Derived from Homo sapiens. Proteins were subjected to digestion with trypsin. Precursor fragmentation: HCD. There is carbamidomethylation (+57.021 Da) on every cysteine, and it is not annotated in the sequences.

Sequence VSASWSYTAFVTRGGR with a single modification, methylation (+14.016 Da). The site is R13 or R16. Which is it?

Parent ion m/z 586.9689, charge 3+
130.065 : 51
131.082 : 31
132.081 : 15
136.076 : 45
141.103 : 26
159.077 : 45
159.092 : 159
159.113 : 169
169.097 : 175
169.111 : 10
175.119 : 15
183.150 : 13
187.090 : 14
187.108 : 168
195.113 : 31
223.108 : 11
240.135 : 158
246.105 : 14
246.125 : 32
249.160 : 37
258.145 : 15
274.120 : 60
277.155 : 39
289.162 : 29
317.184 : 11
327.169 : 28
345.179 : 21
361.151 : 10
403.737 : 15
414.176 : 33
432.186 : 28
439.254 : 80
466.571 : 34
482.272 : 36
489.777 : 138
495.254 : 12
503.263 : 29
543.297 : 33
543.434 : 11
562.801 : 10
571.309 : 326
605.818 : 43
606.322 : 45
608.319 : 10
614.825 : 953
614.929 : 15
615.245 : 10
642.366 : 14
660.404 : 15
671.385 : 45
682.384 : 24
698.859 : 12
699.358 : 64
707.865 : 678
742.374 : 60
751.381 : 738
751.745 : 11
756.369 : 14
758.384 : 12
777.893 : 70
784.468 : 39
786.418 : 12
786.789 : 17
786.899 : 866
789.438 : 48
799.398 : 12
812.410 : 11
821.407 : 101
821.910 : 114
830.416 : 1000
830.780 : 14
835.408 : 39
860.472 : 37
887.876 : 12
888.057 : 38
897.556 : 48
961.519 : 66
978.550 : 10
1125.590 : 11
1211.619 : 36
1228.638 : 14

Assigned site R13: VSASWSYTAFVTR(me)GGR. On the basis of y1 at 175.119 and y3 at 289.162, the site that fits is R13, not R16.

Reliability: 99%
Labelled peaks: [(131.08, "SA-CO internal"), (136.08, "Imm-Y"), (159.08, "SA internal"), (159.09, "Imm-W"), (159.11, "a2"), (169.10, "b2-H2O"), (175.12, "y1"), (187.11, "b2"), (240.14, "b3-H2O"), (246.13, "SW-CO internal"), (258.15, "b3"), (274.12, "SW internal"), (289.16, "y3"), (317.18, "a4"), (327.17, "b4-H2O"), (345.18, "b4"), (361.15, "SWS internal"), (403.74, "y7(2+)"), (432.19, "SASW internal"), (439.25, "y8(2+)"), (489.78, "y9(2+)"), (543.30, "y5-NH3"), (562.80, "y10-NH3(2+)"), (571.31, "y10(2+)"), (605.82, "y11-H2O(2+)"), (606.32, "y11-H2O(2+) isotope"), (614.83, "y11(2+)"), (642.37, "y6-NH3"), (698.86, "y12-H2O(2+)"), (699.36, "y12-NH3(2+)"), (707.87, "y12(2+)"), (742.37, "y13-H2O(2+)"), (751.38, "y13(2+)"), (777.89, "y14-H2O(2+)"), (786.90, "y14(2+)"), (789.44, "y7-NH3"), (821.41, "y15-H2O(2+)"), (821.91, "y15-NH3(2+)"), (830.42, "y15(2+)"), (860.47, "y8-NH3"), (961.52, "y9-NH3"), (978.55, "y9"), (1211.62, "y11-NH3"), (1228.64, "y11")]